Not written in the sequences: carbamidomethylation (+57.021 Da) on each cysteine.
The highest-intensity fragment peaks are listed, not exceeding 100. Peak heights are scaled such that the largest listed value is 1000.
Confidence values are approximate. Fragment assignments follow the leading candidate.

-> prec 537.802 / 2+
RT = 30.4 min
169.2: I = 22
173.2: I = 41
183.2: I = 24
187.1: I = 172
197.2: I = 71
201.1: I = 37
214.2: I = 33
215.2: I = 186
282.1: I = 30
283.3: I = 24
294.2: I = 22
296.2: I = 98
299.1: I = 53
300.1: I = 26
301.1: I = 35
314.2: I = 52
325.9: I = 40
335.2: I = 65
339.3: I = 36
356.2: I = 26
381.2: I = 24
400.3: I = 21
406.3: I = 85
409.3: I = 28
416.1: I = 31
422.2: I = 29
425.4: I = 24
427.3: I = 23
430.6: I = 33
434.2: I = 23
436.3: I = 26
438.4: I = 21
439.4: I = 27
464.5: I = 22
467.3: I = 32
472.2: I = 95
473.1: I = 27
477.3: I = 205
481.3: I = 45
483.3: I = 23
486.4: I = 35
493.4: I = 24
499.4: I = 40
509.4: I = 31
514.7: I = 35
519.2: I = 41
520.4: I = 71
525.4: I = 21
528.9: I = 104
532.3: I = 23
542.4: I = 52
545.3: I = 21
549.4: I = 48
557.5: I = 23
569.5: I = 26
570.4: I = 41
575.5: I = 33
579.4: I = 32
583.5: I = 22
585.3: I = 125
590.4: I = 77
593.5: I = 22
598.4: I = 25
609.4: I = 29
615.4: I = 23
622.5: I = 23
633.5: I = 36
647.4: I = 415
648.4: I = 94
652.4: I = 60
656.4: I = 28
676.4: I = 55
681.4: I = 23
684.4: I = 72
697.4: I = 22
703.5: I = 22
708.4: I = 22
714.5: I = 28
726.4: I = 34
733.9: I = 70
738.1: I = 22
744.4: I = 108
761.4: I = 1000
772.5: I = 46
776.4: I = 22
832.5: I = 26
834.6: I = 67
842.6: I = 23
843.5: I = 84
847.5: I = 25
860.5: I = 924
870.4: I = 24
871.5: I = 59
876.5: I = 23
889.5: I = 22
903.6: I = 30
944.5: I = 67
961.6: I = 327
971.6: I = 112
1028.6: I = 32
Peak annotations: 761.4 is y8; 860.5 is y9; 647.4 is y7; 961.6 is y10; 477.3 is y5; 215.2 is b2; 187.1 is a2; 744.4 is y8-NH3; 528.9 is parent-H2O++; 296.2 is b3-H2O; 472.2 is y10-H2O++; 648.4 is y7 isotope; 406.3 is y4; 843.5 is y9-NH3; 590.4 is y6; 197.2 is b2-H2O; 944.5 is y10-NH3; 335.2 is y3; 652.4 is b7-NH3; 314.2 is b3; 598.4 is b6; 400.3 is a4
Leading candidate: LTVNGIAAGMK
Match probability: 98%
Modifications: none | Intensity explained: 62% | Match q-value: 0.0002

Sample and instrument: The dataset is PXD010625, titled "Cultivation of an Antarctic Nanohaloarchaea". Sample details: run type: fraction series; organism: Candidatus Nanohaloarchaeum antarcticus with Halorubrum lacusprofundi (enrichment co-culture); material: cells (whole cell protein extract); extract: SDS-PAGE gel slice, in-gel trypsin digest; fraction: gel slice 95-175 kDa. Enzyme: trypsin. Spectra were acquired on Orbitrap Fusion Lumos. Expect fragment mass errors of up to 0.5 m/z.